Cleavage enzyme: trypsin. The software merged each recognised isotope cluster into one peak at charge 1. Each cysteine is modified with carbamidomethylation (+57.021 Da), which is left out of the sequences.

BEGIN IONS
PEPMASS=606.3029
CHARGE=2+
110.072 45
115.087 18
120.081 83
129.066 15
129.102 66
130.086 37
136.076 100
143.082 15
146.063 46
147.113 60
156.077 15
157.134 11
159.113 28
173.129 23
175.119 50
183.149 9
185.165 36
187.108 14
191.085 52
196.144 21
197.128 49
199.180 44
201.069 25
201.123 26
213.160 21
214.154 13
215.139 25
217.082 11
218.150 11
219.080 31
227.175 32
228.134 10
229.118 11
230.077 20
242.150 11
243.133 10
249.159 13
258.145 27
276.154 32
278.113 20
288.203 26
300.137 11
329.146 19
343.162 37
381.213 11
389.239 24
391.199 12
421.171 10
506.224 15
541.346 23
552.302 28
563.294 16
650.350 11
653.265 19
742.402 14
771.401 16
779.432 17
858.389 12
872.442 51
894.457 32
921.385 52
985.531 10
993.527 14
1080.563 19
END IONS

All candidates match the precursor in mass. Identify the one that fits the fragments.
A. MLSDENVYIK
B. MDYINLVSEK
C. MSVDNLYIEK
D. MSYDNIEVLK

(C)
Ion matches (b and y): 2 for A, 3 for B, 9 for C and 4 for D.

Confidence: confident
Explained peaks:
129.102,y1-H2O
130.086,y1-NH3
136.076,immonium Y
147.113,y1
191.085,a2
201.069,b2-H2O
219.080,b2
258.145,y2-H2O
276.154,y2
300.137,b3-H2O
329.146,internal-VDN
343.162,internal-DNL
381.213,y6-H2O 2+
389.239,y3
391.199,internal-NLY
506.224,internal-DNLY
552.302,y4
779.432,y6
894.457,y7
993.527,y8
1080.563,y9